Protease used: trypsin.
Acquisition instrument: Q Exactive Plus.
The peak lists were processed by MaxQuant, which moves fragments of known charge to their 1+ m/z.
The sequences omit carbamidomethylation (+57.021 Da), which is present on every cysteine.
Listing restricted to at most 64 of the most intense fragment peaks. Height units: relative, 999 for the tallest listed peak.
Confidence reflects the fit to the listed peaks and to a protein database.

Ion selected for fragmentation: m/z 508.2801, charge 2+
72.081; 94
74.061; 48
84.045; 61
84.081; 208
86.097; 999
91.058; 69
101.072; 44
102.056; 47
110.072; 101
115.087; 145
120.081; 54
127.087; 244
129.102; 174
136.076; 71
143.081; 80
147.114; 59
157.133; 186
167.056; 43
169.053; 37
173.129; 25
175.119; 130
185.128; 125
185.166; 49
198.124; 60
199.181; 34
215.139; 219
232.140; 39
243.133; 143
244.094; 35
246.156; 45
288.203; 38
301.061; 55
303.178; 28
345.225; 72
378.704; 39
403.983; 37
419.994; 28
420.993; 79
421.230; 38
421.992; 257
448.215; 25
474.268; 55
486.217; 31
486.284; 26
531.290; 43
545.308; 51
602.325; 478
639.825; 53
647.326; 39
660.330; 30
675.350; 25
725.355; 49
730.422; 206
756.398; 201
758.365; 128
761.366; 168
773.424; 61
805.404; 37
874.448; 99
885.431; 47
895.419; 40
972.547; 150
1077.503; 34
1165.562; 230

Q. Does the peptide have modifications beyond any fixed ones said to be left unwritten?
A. Reportable modification: yes; carbamylation on K3.

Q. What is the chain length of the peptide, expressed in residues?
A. Peptide length = 9 residues.

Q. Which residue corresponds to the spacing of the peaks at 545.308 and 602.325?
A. Gap: 57.017 | Match: glycine (G) | Residue mass: 57.021

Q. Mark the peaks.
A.
ion	m/z
imm L/I	86.10
y6	602.33
a2	215.14
y7-NH3	756.40
b2	243.13
y1	175.12
y3	345.23
y7	773.42
imm E-H2O	84.05
y4	474.27
y5	545.31
y8-NH3	885.43
imm E	102.06
y2	232.14
y7-NH3^2+	378.70
b8^2+	421.23

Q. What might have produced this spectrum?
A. LEK(carb)GAELGR
Match confidence: 90%
Competing matches: nothing close

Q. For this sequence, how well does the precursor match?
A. The calculated value is m/z 508.2802, and the resulting error is -0.2 ppm.

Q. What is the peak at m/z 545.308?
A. The ion at m/z 545.308 is y5, corresponding to the last 5 residues (AELGR), charge 1+.

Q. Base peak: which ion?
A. You are looking at imm L/I at m/z 86.097, which corresponds to the immonium ion of leucine or isoleucine.